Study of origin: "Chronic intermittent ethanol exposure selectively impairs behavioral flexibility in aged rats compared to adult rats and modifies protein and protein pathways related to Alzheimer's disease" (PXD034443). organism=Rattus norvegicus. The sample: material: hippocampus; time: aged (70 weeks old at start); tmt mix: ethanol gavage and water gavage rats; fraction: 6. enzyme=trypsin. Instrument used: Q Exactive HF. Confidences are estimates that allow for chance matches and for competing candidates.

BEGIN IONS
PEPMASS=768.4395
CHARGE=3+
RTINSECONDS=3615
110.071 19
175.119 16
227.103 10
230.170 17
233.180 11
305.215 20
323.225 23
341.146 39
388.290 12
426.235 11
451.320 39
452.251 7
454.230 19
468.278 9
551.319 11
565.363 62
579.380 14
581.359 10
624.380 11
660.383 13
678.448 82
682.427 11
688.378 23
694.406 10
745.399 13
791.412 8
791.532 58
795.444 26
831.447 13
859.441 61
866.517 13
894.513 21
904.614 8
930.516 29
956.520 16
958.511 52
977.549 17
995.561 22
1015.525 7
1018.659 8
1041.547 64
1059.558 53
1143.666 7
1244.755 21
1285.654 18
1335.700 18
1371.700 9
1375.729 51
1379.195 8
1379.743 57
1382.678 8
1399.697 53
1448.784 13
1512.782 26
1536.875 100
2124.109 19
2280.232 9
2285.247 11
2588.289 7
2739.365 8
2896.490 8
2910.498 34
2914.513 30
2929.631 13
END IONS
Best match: [TMTpro]-M[Oxidation]VHGNVTPENIILNK[TMTpro]
Estimated probability: 99%
Modified residues: a TMTpro tag on the N-terminus, oxidation on M1 and a TMTpro tag on K15; Formula: C89[13C]14H173N23[15N]4O29S; Precursor mass error: +0.1 ppm; Backbone bonds with an ion: 13 of 14; Neutral mass: 2302.297 Da
Identified fragments: {"immonium H": 110.071, "int. PE": 227.103, "tag ion": 305.215, "int. PEN": 341.146, "y1": 451.320, "b1": 452.251, "int. PENI": 454.230, "b2": 551.319, "y2": 565.363, "b3-CH4SO": 624.380, "a3": 660.383, "y3": 678.448, "b3": 688.378, "b4": 745.399, "y4": 791.532, "b5-CH4SO": 795.444, "a5": 831.447, "b5": 859.441, "b6-CH4SO": 894.513, "y5": 904.614, "a6": 930.516, "b6": 958.511, "b7-CH4SO": 995.561, "y6": 1018.659, "b7-H2O": 1041.547, "b7": 1059.558, "y8": 1244.755, "b9": 1285.654, "b10-CH4SO": 1335.700, "a10": 1371.700, "b10-NH3": 1382.678, "b10": 1399.697, "b11-CH4SO": 1448.784, "b11": 1512.782}